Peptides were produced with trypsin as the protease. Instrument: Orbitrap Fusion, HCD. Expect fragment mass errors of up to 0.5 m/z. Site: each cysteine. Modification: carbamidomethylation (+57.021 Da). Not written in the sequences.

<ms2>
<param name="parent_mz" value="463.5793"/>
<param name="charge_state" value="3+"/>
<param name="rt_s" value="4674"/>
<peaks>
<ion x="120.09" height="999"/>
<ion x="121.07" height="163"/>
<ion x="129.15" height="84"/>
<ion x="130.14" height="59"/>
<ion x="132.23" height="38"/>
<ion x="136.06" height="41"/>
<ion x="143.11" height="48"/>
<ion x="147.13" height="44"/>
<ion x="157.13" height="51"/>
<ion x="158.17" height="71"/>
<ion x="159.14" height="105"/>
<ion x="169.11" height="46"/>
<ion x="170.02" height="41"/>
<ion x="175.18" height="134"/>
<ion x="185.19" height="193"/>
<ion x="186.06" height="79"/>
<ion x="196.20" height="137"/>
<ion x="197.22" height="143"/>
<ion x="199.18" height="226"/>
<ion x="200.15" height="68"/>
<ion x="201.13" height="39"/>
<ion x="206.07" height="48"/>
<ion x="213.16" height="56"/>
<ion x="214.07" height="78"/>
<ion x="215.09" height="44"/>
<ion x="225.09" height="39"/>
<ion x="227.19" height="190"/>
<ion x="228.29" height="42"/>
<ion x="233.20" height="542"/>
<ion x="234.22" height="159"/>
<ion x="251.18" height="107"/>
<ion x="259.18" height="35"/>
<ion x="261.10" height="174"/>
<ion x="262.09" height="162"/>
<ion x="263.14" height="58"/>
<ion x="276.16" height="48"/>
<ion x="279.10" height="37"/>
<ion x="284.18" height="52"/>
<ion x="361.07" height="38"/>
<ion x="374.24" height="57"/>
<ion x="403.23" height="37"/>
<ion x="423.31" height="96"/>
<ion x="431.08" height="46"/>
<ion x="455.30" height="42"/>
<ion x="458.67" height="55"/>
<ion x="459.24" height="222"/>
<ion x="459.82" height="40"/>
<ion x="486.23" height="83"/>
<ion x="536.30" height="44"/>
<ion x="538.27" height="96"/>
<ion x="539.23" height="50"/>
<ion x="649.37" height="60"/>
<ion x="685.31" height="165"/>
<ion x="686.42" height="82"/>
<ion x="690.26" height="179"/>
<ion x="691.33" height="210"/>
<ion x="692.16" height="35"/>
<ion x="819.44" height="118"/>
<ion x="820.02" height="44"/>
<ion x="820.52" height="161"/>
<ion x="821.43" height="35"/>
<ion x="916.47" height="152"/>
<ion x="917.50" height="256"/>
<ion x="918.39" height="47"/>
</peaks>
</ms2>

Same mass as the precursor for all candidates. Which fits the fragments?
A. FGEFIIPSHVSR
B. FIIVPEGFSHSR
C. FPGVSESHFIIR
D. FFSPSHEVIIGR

Best fit: B

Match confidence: near certain, 99%
Fragment matches:
175.18 y1 +R
486.23 y4 +SHS
690.26 y6 +GF
819.44 y7 +E
916.47 y8 +P
458.67 y8++
261.10 b2 +FI
374.24 b3 +I
157.13 y1-H2O
455.30 b4-H2O
233.20 a2
120.09 F immonium